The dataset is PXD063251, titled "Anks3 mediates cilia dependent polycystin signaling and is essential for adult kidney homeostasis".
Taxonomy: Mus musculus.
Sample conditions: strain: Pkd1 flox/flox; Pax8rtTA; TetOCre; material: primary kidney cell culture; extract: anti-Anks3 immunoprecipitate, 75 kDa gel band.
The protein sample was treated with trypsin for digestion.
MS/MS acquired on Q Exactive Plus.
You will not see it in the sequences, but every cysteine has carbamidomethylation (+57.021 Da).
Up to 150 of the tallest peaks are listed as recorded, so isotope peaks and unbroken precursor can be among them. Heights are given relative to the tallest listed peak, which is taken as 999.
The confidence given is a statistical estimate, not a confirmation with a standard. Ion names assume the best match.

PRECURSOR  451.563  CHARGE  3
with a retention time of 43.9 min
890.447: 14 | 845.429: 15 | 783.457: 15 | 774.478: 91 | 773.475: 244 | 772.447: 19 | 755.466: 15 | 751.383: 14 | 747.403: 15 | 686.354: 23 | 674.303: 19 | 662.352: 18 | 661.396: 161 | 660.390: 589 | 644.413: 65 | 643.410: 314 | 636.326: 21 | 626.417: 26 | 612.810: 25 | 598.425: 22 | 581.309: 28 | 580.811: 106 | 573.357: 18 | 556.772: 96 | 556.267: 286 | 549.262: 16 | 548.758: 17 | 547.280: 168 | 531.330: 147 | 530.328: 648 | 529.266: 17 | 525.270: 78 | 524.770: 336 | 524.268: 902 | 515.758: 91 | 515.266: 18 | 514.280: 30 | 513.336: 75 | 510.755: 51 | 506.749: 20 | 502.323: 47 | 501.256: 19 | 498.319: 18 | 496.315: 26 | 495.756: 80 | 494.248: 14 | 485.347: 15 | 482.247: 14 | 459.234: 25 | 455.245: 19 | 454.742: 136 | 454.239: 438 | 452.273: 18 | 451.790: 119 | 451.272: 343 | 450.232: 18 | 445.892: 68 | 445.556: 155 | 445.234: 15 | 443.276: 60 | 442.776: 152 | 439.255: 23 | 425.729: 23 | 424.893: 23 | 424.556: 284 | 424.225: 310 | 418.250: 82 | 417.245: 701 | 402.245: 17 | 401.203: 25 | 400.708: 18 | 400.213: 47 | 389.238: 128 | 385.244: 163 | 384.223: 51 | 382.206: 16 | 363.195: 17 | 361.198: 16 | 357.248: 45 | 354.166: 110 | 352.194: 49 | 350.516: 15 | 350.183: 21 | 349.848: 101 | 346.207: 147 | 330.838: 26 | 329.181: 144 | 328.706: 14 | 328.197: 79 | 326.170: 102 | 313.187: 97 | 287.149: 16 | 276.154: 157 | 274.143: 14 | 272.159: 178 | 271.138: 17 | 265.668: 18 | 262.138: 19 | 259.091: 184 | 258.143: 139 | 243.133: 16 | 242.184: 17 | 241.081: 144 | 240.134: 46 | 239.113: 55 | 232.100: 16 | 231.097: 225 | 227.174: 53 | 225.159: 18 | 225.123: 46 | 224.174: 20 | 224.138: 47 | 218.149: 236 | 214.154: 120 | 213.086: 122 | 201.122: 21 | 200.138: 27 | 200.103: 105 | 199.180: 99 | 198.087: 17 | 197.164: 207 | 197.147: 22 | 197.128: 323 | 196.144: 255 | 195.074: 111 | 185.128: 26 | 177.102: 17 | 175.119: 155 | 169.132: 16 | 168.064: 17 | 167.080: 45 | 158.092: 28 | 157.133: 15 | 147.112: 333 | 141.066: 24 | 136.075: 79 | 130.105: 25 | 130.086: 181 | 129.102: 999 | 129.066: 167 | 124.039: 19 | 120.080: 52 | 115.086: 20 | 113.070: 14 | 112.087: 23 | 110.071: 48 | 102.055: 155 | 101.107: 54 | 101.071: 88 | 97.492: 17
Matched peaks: {"175.119": "y(1)", "363.195": "y(3)", "547.280": "y(5)", "274.143": "y(5)^2", "352.194": "y(6)^2", "425.729": "y(7)^2", "454.239": "y(8)^2", "556.267": "y(10)^2", "612.810": "y(11)^2", "158.092": "y(1)-NH3", "529.266": "y(5)-H2O", "686.354": "y(6)-NH3", "890.447": "y(8)-NH3", "445.234": "y(8)-H2O^2", "524.268": "y(10)-CH4SO^2", "580.811": "y(11)-CH4SO^2", "224.138": "b(2)-H2O", "225.123": "b(2)-NH3", "382.206": "b(4)-CH4SO", "101.071": "a(1)", "214.154": "a(2)", "445.556": "precursor-H2O^3", "112.087": "immonium R-NH3", "120.080": "immonium F", "445.892": "precursor-H2O^3 13C", "454.742": "y(8)^2 13C", "455.245": "y(8)^2 13C2", "524.770": "y(10)-CH4SO^2 13C", "525.270": "y(10)-CH4SO^2 13C2", "556.772": "y(10)^2 13C", "581.309": "y(11)-CH4SO^2 13C"}
Candidate peptides:
* QIGM[Oxidation]GFRPSSTR | strong, 90%
Calculated monoisotopic mass: 1351.6667 Da
Share of listed intensity explained: 23%
Backbone bonds with an ion: 8 of 11
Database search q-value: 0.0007
Organism: Mus musculus
Precursor neutral mass: 1351.667 Da
Stretches of unproven order: G3-M4, P8-S9, S10-T11
Apparently also in the isolation window: KISAIIEK (2+), giving y(1) 147.112, b(2) 242.184, y(2) 276.154, y(3) 389.238, y(4) 502.323, b(5) 513.336, y(5) 573.357, b(6) 626.417, y(6) 660.390, b(7) 755.466, y(7) 773.475